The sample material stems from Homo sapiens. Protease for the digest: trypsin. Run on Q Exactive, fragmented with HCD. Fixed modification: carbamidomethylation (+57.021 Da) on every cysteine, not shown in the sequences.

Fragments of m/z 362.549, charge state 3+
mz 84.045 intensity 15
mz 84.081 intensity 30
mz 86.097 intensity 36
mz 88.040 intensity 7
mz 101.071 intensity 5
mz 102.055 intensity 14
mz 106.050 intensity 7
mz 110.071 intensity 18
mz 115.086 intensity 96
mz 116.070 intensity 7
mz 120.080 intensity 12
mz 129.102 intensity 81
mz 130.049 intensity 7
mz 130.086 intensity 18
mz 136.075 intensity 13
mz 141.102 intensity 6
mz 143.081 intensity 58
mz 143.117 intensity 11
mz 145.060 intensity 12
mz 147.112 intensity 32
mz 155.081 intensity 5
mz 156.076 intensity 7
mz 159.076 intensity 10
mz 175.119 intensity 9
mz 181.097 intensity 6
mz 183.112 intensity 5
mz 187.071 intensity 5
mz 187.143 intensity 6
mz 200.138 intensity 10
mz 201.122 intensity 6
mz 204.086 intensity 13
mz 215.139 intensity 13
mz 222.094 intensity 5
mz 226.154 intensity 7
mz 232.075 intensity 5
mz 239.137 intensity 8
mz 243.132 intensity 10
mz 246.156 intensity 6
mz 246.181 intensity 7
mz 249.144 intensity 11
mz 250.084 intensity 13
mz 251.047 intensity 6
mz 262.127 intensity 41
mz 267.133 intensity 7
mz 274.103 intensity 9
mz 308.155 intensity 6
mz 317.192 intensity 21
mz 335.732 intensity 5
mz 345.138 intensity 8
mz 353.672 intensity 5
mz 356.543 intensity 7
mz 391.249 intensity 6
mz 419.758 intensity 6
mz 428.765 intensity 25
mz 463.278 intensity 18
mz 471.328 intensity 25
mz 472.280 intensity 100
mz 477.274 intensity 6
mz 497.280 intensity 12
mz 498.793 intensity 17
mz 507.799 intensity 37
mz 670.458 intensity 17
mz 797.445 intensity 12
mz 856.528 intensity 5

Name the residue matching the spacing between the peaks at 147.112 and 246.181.
The peaks are 99.069 apart, matching valine (V) with residue mass 99.068.

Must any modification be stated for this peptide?
None.

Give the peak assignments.
- 147.11: y1
- 246.18: y2
- 471.33: y4
- 670.46: y6
- 335.73: y6^2+
- 856.53: y8
- 428.77: y8^2+
- 472.28: y9^2+
- 507.80: y10^2+
- 143.08: b2
- 308.16: b7^2+
- 129.10: y1-H2O
- 130.09: y1-NH3
- 391.25: y7-H2O^2+
- 419.76: y8-H2O^2+
- 463.28: y9-H2O^2+
- 498.79: y10-H2O^2+
- 115.09: a2
- 356.54: prec-H2O^3+
- 145.06: internal-SG
- 159.08: internal-AS
- 187.07: internal-GE
- 200.14: internal-AK
- 226.15: internal-KP
- 274.10: internal-SGE
- 345.14: internal-ASGE
- 84.05: immonium E-H2O
- 84.08: immonium K-NH3
- 102.06: immonium E

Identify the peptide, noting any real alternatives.
#1 AASGEAKPKVK (99%)

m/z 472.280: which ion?
You are looking at y9^2+ at m/z 472.280, which corresponds to the last 9 residues (SGEAKPKVK), charge 2+.

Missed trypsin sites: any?
The sequence shows 1: after K9.

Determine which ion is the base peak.
That's y9^2+ at m/z 472.280, in other words the last 9 residues (SGEAKPKVK), charge 2+.